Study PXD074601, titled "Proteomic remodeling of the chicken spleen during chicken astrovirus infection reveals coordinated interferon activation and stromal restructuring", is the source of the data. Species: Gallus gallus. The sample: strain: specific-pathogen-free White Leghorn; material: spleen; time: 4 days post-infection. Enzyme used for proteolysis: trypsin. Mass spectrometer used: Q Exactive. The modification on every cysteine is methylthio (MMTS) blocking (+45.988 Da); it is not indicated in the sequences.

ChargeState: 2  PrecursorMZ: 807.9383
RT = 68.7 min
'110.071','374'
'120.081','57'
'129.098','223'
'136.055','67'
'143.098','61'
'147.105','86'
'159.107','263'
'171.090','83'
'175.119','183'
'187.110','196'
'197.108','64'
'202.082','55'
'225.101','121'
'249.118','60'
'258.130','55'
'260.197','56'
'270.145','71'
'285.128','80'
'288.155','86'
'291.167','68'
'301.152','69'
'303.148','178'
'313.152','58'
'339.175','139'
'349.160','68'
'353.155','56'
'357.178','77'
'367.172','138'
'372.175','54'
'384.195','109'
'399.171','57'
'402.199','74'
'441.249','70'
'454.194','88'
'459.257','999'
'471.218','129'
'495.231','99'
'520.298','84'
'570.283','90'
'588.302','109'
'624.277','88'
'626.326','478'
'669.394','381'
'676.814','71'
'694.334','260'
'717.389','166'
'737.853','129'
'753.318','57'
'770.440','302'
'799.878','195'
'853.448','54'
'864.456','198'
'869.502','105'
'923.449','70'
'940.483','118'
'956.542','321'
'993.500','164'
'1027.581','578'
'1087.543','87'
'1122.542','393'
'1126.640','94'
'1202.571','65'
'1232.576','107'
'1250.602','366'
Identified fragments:
291.167	y3
459.257	y5
669.394	y7
770.440	y8
869.502	y9
956.542	y10
1027.581	y11
1126.640	y12
187.110	b2
288.155	b3
588.302	b6
441.249	y5-H2O
270.145	b3-H2O
357.178	b4-H2O
471.218	b5-H2O
570.283	b6-H2O
301.152	int. SNV
313.152	int. PAGS
402.199	int. VTSN
Peptide call: SVTSNVASVTPIPAGSK
Chance of being right: 99%
Not ruled out: none
Molecular formula: C69H119N19O25
Calculated mass: 1613.8625 Da
Error: -0.2 ppm
Share of listed intensity explained: 39%
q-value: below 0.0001
Species: Gallus gallus
Residues whose order the peaks leave open: S1-V2, S4-N5, P11-I12, P13-A14, G15-K17
Probably mixed in: AASHQEEFGAEALTR [z=2] - y1 175.119, b4 367.172, b5 495.231, b6 624.277, y7 717.389, b7 753.318, y8 864.456, y9 993.500, y10 1122.542, y11 1250.602